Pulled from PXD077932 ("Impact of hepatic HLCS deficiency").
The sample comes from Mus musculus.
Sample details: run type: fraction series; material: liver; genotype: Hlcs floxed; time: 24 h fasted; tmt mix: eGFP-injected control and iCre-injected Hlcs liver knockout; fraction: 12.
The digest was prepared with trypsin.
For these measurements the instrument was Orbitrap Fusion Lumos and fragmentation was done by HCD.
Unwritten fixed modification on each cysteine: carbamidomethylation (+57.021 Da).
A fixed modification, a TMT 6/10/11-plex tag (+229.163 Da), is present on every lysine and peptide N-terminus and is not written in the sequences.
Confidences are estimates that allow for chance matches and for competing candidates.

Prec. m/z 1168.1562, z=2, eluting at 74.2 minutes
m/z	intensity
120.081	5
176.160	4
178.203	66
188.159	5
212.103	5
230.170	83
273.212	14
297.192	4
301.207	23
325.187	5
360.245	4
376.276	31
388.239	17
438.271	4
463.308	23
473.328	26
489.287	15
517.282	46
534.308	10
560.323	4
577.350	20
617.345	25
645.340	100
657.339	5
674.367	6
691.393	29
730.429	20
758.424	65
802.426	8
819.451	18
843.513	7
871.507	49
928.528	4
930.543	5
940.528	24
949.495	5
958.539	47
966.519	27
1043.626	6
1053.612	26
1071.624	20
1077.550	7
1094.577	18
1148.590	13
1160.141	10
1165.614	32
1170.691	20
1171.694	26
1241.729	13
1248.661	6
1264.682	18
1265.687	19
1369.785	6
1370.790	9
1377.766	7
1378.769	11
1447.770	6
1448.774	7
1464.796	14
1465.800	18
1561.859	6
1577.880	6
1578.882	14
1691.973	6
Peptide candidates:
#1 ASEQILSLVAQFQNNSK (confidence 0.99)
Modifications: only the fixed ones | Theoretical neutral mass: 2334.2949 Da | Precursor error: +1.3 ppm | From protein: Malonyl-CoA decarboxylase, mitochondrial (Mlycd, Q99J39) | Position in protein: 475-491 | Taxon: Mus musculus | Measured neutral mass: 2334.298 Da | Order taken from the database: none
Peaks accounted for: 376.276 (y1 +K), 463.308 (y2 +S), 577.350 (y3 +N), 691.393 (y4 +N), 819.451 (y5 +Q), 966.519 (y6 +F), 1094.577 (y7 +Q), 1165.614 (y8 +A), 1264.682 (y9 +V), 1377.766 (y10 +L), 1464.796 (y11 +S), 1577.880 (y12 +L), 301.207 (b1 +A), 388.239 (b2 +S), 517.282 (b3 +E), 645.340 (b4 +Q), 758.424 (b5 +I), 871.507 (b6 +L), 958.539 (b7 +S), 1071.624 (b8 +L), 1170.691 (b9 +V), 1241.729 (b10 +A), 1369.785 (b11 +Q), 560.323 (y3-NH3), 674.367 (y4-NH3), 802.426 (y5-NH3), 949.495 (y6-NH3), 1077.550 (y7-NH3), 1148.590 (y8-NH3), 1447.770 (y11-NH3), 940.528 (b7-H2O), 1053.612 (b8-H2O), 273.212 (a1), 360.245 (a2), 489.287 (a3), 617.345 (a4), 730.429 (a5), 843.513 (a6), 930.543 (a7), 1043.626 (a8), 120.081 (immonium F), 230.170 (cleaved tag), 1171.694 (b9 isotope), 1265.687 (y9 isotope), 1370.790 (b11 isotope), 1378.769 (y10 isotope), 1448.774 (y11-NH3 isotope), 1465.800 (y11 isotope)